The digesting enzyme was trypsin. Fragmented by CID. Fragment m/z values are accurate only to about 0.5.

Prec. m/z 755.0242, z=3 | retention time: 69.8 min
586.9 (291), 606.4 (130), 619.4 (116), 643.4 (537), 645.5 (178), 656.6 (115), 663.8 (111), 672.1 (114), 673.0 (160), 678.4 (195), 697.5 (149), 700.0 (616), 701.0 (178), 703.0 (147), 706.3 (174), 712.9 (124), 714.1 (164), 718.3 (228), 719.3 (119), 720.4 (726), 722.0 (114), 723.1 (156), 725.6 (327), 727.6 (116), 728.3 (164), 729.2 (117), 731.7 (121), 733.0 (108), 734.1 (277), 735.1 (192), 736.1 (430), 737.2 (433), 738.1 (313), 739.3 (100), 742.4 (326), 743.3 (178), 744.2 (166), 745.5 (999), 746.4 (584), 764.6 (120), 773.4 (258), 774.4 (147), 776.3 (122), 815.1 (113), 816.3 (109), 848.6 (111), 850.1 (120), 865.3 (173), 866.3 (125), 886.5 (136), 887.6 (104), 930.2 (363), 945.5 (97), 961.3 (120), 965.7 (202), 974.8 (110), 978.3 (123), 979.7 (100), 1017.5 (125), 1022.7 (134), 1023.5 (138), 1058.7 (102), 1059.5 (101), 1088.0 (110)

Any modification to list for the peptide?
Modifications to report: none.

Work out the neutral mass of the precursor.
In daltons, 2262.051, from (m/z − 1.00728) × 3.

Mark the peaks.
- 736.1: y7
- 865.3: y8 +E
- 978.3: y9 +L
- 586.9: b11++
- 643.4: b12++ +I
- 700.0: b13++ +L
- 930.2: b17++

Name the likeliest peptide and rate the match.
SEKEVQEAEAAILEPAYADEA - near certain

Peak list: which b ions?
b11, b12, b13 and b17.

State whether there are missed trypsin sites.
n = 1; after K3.

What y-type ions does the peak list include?
y7, y8 and y9.

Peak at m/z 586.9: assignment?
m/z 586.9 is assigned as b11++, that is, the first 11 residues (SEKEVQEAEAA), charge 2+.